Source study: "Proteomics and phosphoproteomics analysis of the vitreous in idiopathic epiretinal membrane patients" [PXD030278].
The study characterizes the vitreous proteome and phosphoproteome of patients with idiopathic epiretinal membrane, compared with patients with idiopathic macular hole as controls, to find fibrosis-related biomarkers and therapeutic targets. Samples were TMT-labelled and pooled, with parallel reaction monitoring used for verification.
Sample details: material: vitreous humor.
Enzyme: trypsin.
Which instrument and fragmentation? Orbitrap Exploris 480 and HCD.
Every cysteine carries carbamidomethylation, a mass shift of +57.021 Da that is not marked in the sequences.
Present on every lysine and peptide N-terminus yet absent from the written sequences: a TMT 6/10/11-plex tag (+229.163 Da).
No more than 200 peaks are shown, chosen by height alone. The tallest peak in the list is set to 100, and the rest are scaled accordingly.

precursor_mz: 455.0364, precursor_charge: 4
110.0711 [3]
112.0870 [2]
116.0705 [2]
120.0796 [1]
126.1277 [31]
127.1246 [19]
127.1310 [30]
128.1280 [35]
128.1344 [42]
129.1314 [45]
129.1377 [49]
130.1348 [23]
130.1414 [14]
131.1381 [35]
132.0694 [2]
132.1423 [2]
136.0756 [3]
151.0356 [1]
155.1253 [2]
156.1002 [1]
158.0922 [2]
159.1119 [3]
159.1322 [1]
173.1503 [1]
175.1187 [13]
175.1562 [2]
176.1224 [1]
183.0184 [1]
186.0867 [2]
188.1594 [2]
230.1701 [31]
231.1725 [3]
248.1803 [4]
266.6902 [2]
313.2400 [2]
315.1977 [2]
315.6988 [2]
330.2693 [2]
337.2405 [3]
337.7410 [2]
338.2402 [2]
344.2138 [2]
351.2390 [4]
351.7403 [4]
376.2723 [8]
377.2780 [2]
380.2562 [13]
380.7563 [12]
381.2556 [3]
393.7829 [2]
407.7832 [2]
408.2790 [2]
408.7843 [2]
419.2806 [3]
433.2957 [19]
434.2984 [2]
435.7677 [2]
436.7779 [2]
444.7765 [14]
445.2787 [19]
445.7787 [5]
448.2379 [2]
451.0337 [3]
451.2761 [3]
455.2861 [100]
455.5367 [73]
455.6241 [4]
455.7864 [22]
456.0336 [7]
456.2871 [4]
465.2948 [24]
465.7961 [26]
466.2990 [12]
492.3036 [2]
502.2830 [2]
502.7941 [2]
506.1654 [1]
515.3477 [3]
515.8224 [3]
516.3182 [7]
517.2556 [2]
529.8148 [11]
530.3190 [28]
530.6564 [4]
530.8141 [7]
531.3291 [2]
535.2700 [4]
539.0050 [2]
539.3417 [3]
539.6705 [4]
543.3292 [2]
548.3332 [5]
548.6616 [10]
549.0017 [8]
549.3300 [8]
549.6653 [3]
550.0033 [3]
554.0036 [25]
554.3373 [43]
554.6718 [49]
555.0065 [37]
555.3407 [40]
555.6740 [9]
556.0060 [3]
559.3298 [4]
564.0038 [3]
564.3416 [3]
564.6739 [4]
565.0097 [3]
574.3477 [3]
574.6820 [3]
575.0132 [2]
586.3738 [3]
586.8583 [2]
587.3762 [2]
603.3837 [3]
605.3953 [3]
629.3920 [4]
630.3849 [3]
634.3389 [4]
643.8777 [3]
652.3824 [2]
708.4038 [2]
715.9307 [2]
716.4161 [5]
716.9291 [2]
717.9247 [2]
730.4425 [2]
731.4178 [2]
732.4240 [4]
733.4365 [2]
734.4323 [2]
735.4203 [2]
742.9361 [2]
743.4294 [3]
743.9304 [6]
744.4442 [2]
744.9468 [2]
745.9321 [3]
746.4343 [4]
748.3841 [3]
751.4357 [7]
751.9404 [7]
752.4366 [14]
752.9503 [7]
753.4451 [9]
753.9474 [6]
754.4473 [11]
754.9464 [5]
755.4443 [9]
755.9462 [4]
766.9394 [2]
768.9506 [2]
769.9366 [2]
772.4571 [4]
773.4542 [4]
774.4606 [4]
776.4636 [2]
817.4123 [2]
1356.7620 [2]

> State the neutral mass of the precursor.
In daltons, 1816.116, from (m/z − 1.00728) × 4.

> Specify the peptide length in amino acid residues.
Its length is 9 residues.

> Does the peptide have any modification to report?
None to report.

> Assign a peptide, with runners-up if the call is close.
{"NKLDELNKR": "99%"}

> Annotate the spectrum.
immonium R-NH3 (112.0870); tag reporter (126.1277); tag reporter (127.1246); tag reporter (127.1310); tag reporter (128.1280); tag reporter (128.1344); tag reporter (129.1314); tag reporter (129.1377); tag reporter (130.1348); tag reporter (130.1414); tag reporter (131.1381); tag reporter iso1 (132.1423); y1-NH3 (158.0922); y1 (175.1187); y1 iso1 (176.1224); tag ion (230.1701); tag ion iso1 (231.1725); y2++ (266.6902); y3-NH3++ (315.1977); y3-NH3++ iso1 (315.6988); b1 (344.2138); b2++ (351.2390); y4++ (380.2562); y4++ iso1 (380.7563); y4++ iso2 (381.2556); b3++ (407.7832); y5-H2O++ (435.7677); y5++ (444.7765); b4++ (465.2948); b4++ iso1 (465.7961); b4++ iso2 (466.2990); y6++ (502.2830); y2-NH3 (515.3477); b5++ (529.8148); b8+++ (548.3332); y3-NH3 (629.3920)

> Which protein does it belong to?
Autotaxin (ENPP2, Q13822), residues 577 to 585.

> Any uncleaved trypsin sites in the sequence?
2: after K2 and K8.